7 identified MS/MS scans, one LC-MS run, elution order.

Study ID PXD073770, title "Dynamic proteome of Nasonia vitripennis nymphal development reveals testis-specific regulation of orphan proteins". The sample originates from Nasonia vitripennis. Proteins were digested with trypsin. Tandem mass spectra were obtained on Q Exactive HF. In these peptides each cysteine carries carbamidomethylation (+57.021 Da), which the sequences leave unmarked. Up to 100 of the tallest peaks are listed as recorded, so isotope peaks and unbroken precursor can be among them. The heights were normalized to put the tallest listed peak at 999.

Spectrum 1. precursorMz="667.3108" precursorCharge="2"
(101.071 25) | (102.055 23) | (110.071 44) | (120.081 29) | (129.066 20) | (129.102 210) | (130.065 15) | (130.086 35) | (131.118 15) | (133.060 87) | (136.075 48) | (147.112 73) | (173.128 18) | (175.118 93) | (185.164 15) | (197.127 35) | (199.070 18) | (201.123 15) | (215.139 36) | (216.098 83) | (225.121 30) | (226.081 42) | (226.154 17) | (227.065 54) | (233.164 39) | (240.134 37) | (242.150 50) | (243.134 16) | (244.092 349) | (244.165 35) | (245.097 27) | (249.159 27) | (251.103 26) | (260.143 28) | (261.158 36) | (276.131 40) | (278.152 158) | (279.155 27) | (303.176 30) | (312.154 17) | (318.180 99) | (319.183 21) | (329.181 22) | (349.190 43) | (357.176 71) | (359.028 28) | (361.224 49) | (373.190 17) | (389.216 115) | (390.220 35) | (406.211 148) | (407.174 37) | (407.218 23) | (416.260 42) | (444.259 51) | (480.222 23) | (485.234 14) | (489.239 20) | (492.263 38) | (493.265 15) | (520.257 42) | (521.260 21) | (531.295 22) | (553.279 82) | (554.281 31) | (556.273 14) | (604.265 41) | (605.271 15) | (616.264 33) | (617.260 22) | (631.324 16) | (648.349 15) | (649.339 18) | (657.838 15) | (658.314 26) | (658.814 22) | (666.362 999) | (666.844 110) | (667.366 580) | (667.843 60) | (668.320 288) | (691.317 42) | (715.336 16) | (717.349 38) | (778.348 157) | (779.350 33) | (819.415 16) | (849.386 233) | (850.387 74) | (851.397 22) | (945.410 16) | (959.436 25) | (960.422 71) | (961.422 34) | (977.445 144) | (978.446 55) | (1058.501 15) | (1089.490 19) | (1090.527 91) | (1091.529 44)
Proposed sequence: DQLQASCDLQR
Match confidence: very strong
Labelled peaks: Q immonium 101.071 | y1 175.118 | a2 216.098 | b2-H2O 226.081 | b2-NH3 227.065 | b2 244.092 | b2 isotope 245.097 | y2 303.176 | a3 329.181 | b3 357.176 | y3 416.260 | y8-H2O(2+) 480.222 | b4 485.234 | b5 556.273 | y5 691.317 | y6 778.348 | y6 isotope 779.350 | y7 849.386 | y7 isotope 850.387 | y7 2nd isotope 851.397 | y8-H2O 959.436 | y8-NH3 960.422 | y8-NH3 isotope 961.422 | y8 977.445 | y8 isotope 978.446 | y9 1090.527 | y9 isotope 1091.529

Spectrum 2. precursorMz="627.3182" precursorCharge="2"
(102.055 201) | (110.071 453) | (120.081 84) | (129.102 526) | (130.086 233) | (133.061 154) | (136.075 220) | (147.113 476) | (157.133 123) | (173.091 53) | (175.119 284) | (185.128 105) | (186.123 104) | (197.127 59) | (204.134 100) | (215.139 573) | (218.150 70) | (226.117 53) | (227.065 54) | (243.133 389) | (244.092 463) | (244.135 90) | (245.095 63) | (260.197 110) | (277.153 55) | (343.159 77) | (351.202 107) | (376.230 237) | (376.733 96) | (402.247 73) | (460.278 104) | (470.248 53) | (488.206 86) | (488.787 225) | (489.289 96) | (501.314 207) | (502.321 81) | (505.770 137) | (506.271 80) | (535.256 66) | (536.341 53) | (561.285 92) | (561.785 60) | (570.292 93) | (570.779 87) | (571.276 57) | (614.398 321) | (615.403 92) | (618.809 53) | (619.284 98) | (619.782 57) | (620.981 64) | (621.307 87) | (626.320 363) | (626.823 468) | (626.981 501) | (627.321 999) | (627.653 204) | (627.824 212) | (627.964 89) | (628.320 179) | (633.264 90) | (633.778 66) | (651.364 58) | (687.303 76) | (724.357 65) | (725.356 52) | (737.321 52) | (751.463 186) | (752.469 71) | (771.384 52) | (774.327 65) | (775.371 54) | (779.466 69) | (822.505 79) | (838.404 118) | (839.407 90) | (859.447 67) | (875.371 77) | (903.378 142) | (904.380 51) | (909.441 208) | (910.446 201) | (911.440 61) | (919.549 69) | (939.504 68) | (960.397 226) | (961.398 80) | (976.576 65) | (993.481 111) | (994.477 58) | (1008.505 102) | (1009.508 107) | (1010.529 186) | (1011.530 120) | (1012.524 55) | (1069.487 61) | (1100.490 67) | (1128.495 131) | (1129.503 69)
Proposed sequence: LADNAHDIWAK
Match confidence: very strong
Labelled peaks: H immonium 110.071 | y1-H2O 129.102 | y1-NH3 130.086 | y1 147.113 | a2 157.133 | b2 185.128 | y2 218.150 | y9(2+) 535.256 | y10(2+) 570.779 | y10(2+) isotope 571.276 | p-NH3(2+) 618.809 | b7 737.321
Probably mixed in: DQVANSSFVER (2+, m/z 626.30): y1 175.119 | b2 244.092 | b3 343.159 | y6 724.357 | y7 838.404 | y8 909.441 | y9 1008.505

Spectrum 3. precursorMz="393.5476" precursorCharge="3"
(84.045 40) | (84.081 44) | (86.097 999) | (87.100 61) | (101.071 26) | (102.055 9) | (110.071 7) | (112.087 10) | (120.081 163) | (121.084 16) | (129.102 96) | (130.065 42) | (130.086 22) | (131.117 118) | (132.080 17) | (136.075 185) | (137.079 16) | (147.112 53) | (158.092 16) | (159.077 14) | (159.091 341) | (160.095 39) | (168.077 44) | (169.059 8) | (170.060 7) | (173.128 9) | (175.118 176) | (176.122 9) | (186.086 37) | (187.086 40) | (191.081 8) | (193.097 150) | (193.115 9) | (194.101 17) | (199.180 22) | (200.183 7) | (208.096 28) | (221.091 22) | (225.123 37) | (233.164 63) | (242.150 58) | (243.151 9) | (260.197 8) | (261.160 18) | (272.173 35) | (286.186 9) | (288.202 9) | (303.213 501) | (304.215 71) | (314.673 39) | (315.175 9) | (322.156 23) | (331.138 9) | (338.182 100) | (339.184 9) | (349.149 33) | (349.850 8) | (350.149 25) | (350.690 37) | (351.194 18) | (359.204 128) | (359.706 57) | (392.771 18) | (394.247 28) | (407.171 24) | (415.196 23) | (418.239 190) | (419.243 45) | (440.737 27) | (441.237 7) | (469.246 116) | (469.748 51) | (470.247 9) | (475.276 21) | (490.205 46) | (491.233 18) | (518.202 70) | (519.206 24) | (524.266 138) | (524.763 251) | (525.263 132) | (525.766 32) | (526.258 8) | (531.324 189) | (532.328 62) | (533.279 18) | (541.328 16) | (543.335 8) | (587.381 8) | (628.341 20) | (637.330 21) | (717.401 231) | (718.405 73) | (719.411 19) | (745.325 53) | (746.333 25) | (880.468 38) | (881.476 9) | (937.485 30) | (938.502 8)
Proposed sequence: IQGYWIDKR
Match confidence: very strong
Labelled peaks: Q-NH3 immonium 84.045 | K-NH3 immonium 84.081 | L/I immonium 86.097 | L/I immonium isotope 87.100 | Q immonium 101.071 | R-NH3 immonium 112.087 | Y immonium 136.075 | Y immonium isotope 137.079 | y1-NH3 158.092 | W immonium 159.091 | W immonium isotope 160.095 | y1 175.118 | y1 isotope 176.122 | QG internal 186.086 | GY-CO internal 193.097 | GY-CO internal isotope 194.101 | GY internal 221.091 | b2-NH3 225.123 | b2 242.150 | b2 isotope 243.151 | y2-NH3 286.186 | y2 303.213 | y2 isotope 304.215 | YW-CO internal 322.156 | QGY internal 349.149 | YW internal 350.149 | y5-NH3(2+) 350.690 | y5-NH3(2+) isotope 351.194 | y5(2+) 359.204 | y5(2+) isotope 359.706 | GYW internal 407.171 | WID internal 415.196 | y3 418.239 | y3 isotope 419.243 | y6(2+) 440.737 | y6(2+) isotope 441.237 | y7(2+) 469.246 | y7(2+) isotope 469.748 | y7(2+) 2nd isotope 470.247 | y8-H2O(2+) 524.266 | y8-NH3(2+) 524.763 | y8-NH3(2+) isotope 525.263 | y8-NH3(2+) 2nd isotope 525.766 | y4 531.324 | y4 isotope 532.328 | y8(2+) 533.279 | y5 717.401 | y5 isotope 718.405 | y5 2nd isotope 719.411 | y6 880.468 | y6 isotope 881.476 | y7 937.485

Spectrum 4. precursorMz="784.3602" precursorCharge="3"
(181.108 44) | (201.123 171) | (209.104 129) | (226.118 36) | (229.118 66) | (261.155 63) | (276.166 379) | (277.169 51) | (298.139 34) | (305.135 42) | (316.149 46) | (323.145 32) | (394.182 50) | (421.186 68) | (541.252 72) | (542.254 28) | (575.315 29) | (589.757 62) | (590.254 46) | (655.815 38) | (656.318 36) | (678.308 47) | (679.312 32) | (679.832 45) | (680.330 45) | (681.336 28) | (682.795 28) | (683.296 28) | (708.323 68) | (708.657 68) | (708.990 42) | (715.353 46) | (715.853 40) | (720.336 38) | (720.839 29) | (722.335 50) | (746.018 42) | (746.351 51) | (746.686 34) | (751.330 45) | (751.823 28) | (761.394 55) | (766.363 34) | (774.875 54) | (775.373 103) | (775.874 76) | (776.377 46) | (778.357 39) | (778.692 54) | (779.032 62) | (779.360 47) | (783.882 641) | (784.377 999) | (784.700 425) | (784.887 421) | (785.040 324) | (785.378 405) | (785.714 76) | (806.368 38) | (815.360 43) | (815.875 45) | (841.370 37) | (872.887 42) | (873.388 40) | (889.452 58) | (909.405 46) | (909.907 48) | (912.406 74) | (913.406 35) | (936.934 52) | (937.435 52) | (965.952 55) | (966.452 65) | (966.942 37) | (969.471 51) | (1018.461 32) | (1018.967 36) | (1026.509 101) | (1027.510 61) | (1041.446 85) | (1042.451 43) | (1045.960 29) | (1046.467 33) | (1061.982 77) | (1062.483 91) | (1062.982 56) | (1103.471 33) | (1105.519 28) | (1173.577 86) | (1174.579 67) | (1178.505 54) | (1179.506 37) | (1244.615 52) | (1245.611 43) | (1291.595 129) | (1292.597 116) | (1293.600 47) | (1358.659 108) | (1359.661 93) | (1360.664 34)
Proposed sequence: DLSYKDKHWHEACFLCNK
Match confidence: very strong
Labelled peaks: a2 201.123 | b2 229.118 | y2 261.155 | b3-H2O 298.139 | b3 316.149 | y3 421.186 | y9(2+) 589.757 | y9(2+) isotope 590.254 | b10(2+) 655.815 | b10(2+) isotope 656.318 | y15(3+) 679.312 | y10(2+) 682.795 | y10(2+) isotope 683.296 | y16(3+) 708.323 | y16(3+) isotope 708.657 | y16(3+) 2nd isotope 708.990 | b11(2+) 720.336 | b11(2+) isotope 720.839 | b6 722.335 | y17(3+) 746.018 | y17(3+) isotope 746.351 | y17(3+) 2nd isotope 746.686 | y11(2+) 751.330 | p-H2O(3+) 778.357 | p-H2O(3+) isotope 778.692 | p-H2O(3+) 2nd isotope 779.032 | p-H2O(3+) 3rd isotope 779.360 | y12-H2O(2+) 806.368 | y6 841.370 | y13(2+) 872.887 | y13(2+) isotope 873.388 | b14(2+) 909.405 | b14(2+) isotope 909.907 | y7 912.406 | y7 isotope 913.406 | y14(2+) 936.934 | y14(2+) isotope 937.435 | b15(2+) 965.952 | b15(2+) isotope 966.452 | b8-H2O 969.471 | y15(2+) 1018.461 | y15(2+) isotope 1018.967 | y8 1041.446 | y8 isotope 1042.451 | b16(2+) 1045.960 | b16(2+) isotope 1046.467 | y16(2+) 1061.982 | y16(2+) isotope 1062.483 | y16(2+) 2nd isotope 1062.982 | b9 1173.577 | b9 isotope 1174.579 | y9 1178.505 | y9 isotope 1179.506

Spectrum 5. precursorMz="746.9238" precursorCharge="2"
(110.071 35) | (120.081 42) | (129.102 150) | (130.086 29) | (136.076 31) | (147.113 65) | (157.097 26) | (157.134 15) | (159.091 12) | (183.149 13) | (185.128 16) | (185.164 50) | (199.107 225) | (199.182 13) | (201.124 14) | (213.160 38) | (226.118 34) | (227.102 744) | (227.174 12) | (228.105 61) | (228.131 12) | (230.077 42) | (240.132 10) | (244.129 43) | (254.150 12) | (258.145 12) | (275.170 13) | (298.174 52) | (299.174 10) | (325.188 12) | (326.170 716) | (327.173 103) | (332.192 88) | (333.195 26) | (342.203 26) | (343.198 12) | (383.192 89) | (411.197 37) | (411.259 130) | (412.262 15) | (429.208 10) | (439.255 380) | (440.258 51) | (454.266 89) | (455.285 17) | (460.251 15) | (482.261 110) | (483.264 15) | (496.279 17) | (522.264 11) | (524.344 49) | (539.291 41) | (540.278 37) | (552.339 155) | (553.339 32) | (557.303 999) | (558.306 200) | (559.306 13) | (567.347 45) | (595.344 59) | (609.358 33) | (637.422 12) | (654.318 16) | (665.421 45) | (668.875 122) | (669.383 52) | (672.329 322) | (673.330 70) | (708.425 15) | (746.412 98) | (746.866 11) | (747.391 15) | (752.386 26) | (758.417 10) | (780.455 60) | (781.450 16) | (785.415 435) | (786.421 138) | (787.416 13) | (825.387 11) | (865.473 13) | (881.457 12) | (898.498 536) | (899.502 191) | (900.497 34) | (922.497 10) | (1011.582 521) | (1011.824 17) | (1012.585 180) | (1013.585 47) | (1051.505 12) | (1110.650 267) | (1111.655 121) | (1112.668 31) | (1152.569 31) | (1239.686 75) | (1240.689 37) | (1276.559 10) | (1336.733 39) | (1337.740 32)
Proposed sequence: GVPEVIILDPQGQK
Match confidence: very strong
Labelled peaks: a2 129.102 | y1-NH3 130.086 | y1 147.113 | b2 157.097 | VI-CO internal 185.164 | PE-CO internal 199.107 | II-CO internal 199.182 | VI internal 213.160 | PQ internal 226.118 | PE internal 227.102 | II internal 227.174 | PE internal isotope 228.105 | b3 254.150 | y2-NH3 258.145 | y2 275.170 | VPE internal 326.170 | VPE internal isotope 327.173 | y3 332.192 | y3 isotope 333.195 | EVI internal 342.203 | b4 383.192 | PQGQ internal 411.197 | PEVI internal 439.255 | PEVI internal isotope 440.258 | a5 454.266 | EVII internal 455.285 | y4 460.251 | b5 482.261 | b5 isotope 483.264 | y5-NH3 540.278 | PEVII internal 552.339 | PEVII internal isotope 553.339 | y5 557.303 | y5 isotope 558.306 | y5 2nd isotope 559.306 | a6 567.347 | b6 595.344 | y6-H2O 654.318 | PEVIIL internal 665.421 | y12(2+) 668.875 | y12(2+) isotope 669.383 | y6 672.329 | y6 isotope 673.330 | b7 708.425 | y7 785.415 | y7 isotope 786.421 | y8 898.498 | y8 isotope 899.502 | y9 1011.582 | y9 isotope 1012.585 | y9 2nd isotope 1013.585 | y10 1110.650 | y10 isotope 1111.655 | y11 1239.686 | y11 isotope 1240.689 | y12 1336.733 | y12 isotope 1337.740

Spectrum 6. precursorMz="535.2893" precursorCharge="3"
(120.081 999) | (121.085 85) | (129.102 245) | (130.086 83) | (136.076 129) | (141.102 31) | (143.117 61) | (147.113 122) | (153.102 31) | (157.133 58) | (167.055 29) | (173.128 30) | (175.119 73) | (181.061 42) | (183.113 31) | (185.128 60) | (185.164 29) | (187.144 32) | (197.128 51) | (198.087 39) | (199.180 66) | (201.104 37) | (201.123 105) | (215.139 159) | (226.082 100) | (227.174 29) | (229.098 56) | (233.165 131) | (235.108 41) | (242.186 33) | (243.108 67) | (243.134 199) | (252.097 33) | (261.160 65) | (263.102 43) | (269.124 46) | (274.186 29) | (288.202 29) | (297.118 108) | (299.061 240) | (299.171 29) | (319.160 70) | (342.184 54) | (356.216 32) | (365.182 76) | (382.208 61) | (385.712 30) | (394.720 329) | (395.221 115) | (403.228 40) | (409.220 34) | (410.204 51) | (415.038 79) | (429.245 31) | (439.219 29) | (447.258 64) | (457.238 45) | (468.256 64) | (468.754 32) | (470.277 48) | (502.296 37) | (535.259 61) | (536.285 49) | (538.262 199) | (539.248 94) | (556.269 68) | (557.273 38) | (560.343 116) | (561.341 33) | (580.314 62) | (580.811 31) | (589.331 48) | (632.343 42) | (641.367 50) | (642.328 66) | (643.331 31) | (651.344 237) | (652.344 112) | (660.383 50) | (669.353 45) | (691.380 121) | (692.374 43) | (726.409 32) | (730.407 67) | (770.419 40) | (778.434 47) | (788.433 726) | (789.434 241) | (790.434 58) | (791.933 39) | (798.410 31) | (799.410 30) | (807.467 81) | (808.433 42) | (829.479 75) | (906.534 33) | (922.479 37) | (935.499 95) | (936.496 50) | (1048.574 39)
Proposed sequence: QNALELFPMLKGDK
Match confidence: very strong
Labelled peaks: F immonium 120.081 | F immonium isotope 121.085 | y1-H2O 129.102 | y1-NH3 130.086 | y1 147.113 | AL-CO internal 157.133 | AL internal 185.128 | PM-CO internal 201.104 | LE-CO internal 215.139 | b2-NH3 226.082 | PM internal 229.098 | LF-CO internal 233.165 | LK internal 242.186 | b2 243.108 | LE internal 243.134 | LF internal 261.160 | b3-NH3 297.118 | NAL internal 299.171 | y3 319.160 | PML internal 342.184 | LEL internal 356.216 | y7-H2O(2+) 385.712 | y7(2+) 394.720 | y7(2+) isotope 395.221 | b4-H2O 409.220 | b4-NH3 410.204 | y4-H2O 429.245 | y4 447.258 | y8(2+) 468.256 | y8(2+) isotope 468.754 | PMLK internal 470.277 | b5-H2O 538.262 | b5-NH3 539.248 | b5 556.269 | b5 isotope 557.273 | y5 560.343 | y10-H2O(2+) 580.314 | y10-H2O(2+) isotope 580.811 | PMLKGD internal 642.328 | PMLKGD internal isotope 643.331 | b6-H2O 651.344 | b6-H2O isotope 652.344 | b6 669.353 | y6 691.380 | y7-H2O 770.419 | y7 788.433 | y7 isotope 789.434 | y7 2nd isotope 790.434 | b7-H2O 798.410 | b7-H2O isotope 799.410 | y8 935.499 | y8 isotope 936.496 | y9 1048.574

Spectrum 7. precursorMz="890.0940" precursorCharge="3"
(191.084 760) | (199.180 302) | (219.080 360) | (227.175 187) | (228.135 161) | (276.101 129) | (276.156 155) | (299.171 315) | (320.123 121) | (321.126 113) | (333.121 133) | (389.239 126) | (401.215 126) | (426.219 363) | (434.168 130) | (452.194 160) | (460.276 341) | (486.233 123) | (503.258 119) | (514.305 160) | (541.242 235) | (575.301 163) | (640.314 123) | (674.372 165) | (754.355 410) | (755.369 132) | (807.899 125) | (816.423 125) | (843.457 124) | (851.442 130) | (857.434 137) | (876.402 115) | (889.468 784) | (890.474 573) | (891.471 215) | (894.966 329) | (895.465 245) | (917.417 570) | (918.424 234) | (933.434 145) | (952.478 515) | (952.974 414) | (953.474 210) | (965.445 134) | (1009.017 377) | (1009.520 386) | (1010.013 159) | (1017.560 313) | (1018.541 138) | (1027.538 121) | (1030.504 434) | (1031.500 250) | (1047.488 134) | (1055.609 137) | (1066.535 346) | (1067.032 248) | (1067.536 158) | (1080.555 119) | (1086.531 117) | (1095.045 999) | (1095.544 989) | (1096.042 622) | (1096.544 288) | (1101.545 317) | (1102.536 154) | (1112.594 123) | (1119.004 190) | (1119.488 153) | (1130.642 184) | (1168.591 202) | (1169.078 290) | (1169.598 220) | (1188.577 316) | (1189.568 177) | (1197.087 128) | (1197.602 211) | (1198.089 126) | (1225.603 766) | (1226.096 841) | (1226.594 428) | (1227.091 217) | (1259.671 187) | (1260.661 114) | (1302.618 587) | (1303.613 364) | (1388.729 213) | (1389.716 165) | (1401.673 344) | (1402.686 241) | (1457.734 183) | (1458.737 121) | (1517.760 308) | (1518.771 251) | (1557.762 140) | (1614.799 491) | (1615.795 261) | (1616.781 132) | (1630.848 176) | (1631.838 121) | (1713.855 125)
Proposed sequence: SMGGFGDLDSAIEEELKSQVDALEK
Match confidence: very strong
Labelled peaks: a2 191.084 | b2 219.080 | QV internal 228.135 | b3 276.101 | y2 276.156 | FGD internal 320.123 | b4 333.121 | y3 389.239 | y4 460.276 | y5 575.301 | y6 674.372 | y15(2+) 851.442 | y16(2+) 894.966 | y16(2+) isotope 895.465 | y17(2+) 952.478 | y17(2+) isotope 952.974 | y17(2+) 2nd isotope 953.474 | y18(2+) 1009.017 | y18(2+) isotope 1009.520 | y9 1017.560 | b20(2+) 1047.488 | y19(2+) 1066.535 | y19(2+) isotope 1067.032 | y19(2+) 2nd isotope 1067.536 | y20-NH3(2+) 1086.531 | y20(2+) 1095.045 | y20(2+) isotope 1095.544 | y20(2+) 2nd isotope 1096.042 | y20(2+) 3rd isotope 1096.544 | y10 1130.642 | y21(2+) 1168.591 | y22-NH3(2+) 1188.577 | y22(2+) 1197.087 | y23(2+) 1225.603 | y23(2+) isotope 1226.096 | y23(2+) 2nd isotope 1226.594 | y23(2+) 3rd isotope 1227.091 | y11 1259.671 | y12 1388.729 | y13 1517.760 | y13 isotope 1518.771 | y14 1630.848 | y14 isotope 1631.838
Probably mixed in: IGQFGLGVALVGGVVNSALYNVDGGHR (3+, m/z 890.48): b3 299.171 | y4 426.219 | b5 503.258 | y6 640.314 | y7 754.355 | y8 917.417 | y9 1030.504 | y10 1101.545 | y12 1302.618 | y16 1614.799 | y17 1713.855